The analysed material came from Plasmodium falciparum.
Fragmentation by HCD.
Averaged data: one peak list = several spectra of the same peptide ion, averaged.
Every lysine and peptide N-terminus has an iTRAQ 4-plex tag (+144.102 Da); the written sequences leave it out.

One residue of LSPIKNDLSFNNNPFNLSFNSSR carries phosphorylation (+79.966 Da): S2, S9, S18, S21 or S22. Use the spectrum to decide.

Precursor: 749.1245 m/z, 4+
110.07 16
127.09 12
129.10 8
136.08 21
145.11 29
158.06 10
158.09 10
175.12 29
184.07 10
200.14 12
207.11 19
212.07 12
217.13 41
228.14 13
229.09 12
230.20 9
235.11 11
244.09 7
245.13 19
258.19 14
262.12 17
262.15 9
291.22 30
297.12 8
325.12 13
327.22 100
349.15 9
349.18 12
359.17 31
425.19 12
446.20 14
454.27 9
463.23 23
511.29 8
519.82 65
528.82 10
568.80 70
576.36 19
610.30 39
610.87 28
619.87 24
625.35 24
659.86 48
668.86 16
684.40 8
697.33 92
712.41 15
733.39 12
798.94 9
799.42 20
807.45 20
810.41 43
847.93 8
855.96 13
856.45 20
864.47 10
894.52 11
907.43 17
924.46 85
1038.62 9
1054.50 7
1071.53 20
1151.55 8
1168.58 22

Evidence: b2 at 425.19, b7++ at 568.80 and b8++ at 625.35. Fits S2. Does not fit S9. Evidence: b7++ at 568.80, y6 at 697.33 and y8 at 924.46. Fits S2. Does not fit S18. The site that agrees with b7++ at 568.80, y6 at 697.33 and y8 at 924.46 is S2 and not S21. The peptide is LS(+79.97)PIKNDLSFNNNPFNLSFNSSR, with the modification on S2.

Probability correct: 0.99
Marked peaks: 145.11: intact tag | 158.09: y1-NH3 | 175.12: y1 | 200.14: int. NL-CO | 207.11: int. SF-CO | 228.14: int. NL | 229.09: int. NN | 230.20: a1 | 235.11: int. SF | 245.13: y2-NH3 | 258.19: b1 | 262.12: int. FN | 262.15: y2 | 327.22: b2-H3PO4 | 349.15: int. SFN | 349.18: y3 | 359.17: int. NPF | 425.19: b2 | 446.20: y4-NH3 | 454.27: b5++ | 463.23: y4 | 511.29: b6++ | 519.82: b7-H3PO4++ | 568.80: b7++ | 576.36: b8-H3PO4++ | 610.30: y5 | 619.87: b9-H3PO4++ | 625.35: b8++ | 659.86: b9-H2O++ | 668.86: b9++ | 697.33: y6 | 712.41: int. PIKND | 733.39: b10-H2O++ | 799.42: b11++ | 807.45: b12-H3PO4++ | 810.41: y7 | 847.93: b12-NH3++ | 864.47: b13-H3PO4++ | 907.43: y8-NH3 | 924.46: y8 | 1038.62: b7-H3PO4 | 1054.50: y9-NH3 | 1071.53: y9 | 1151.55: y10-NH3 | 1168.58: y10